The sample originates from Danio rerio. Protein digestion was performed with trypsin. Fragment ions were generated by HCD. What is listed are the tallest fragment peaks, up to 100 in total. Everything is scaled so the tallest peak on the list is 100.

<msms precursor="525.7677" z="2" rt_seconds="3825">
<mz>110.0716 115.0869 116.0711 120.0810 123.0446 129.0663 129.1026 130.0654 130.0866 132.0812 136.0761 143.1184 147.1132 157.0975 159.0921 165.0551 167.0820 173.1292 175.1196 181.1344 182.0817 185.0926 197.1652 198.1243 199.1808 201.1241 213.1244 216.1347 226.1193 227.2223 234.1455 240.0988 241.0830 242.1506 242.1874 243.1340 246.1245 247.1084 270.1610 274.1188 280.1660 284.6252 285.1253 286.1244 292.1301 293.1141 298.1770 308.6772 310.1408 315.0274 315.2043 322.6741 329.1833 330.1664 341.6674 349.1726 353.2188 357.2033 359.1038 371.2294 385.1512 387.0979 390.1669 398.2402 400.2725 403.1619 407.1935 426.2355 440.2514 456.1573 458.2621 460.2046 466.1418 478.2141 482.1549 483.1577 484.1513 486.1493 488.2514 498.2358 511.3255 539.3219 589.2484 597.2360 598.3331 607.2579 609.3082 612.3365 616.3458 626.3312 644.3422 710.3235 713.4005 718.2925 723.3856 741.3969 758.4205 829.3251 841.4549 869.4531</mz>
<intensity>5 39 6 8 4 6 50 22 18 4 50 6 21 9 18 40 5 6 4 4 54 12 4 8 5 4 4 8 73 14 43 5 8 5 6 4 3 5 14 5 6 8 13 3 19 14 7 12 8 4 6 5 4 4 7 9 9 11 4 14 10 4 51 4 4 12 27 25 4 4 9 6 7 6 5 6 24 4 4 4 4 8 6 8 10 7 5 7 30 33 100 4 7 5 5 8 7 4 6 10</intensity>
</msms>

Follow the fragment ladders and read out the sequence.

Given a precursor m/z of 525.7677 and a charge of 2+, the neutral mass equals 1049.521 Da.

The y-ion series, read from the C-terminus, with a start of 19.018 (water plus a proton):
y1 182.0817: +163.0639 = Y
y2 310.1408: +128.0591 = Q
y3 407.1935: +97.0527 = P
The last y ion falls 643.33 short of MH+, which corresponds to a gap (residues unknown)

b series | from N-terminus | start H+ (1.007):
b2 242.1874: +241.1801 = maybe K + L/I; order not shown
b3 371.2294: +129.0420 = E
b4 458.2621: +87.0327 = S
b5 644.3422: +186.0801 = W
b6 741.3969: +97.0547 = P
b7 869.4531: +128.0562 = Q
MH+ - H2O - last b ion: 163.06 = Y

Sequence with mass gaps: {241.1801}ESWPQY.

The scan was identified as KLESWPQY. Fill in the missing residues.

241.1801: KL, 241.179 by calculation
Total: 1049.518 Da calculated, 1049.521 Da from the precursor.

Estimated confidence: confident, 99%
Labelled peaks: {"immonium Y": 136.0761, "immonium W": 159.0921, "y1": 182.0817, "b2": 242.1874, "y2-H2O": 292.1301, "y2-NH3": 293.1141, "y2": 310.1408, "b5²⁺": 322.6741, "LES internal": 330.1664, "b3-H2O": 353.2188, "b3": 371.2294, "ESW-H2O internal": 385.1512, "y3-NH3": 390.1669, "ESW internal": 403.1619, "y3": 407.1935, "b4-H2O": 440.2514, "b4": 458.2621, "a5": 616.3458, "b5-H2O": 626.3312, "b5": 644.3422, "a6": 713.4005, "b6-H2O": 723.3856, "b6": 741.3969, "a7": 841.4549, "b7": 869.4531}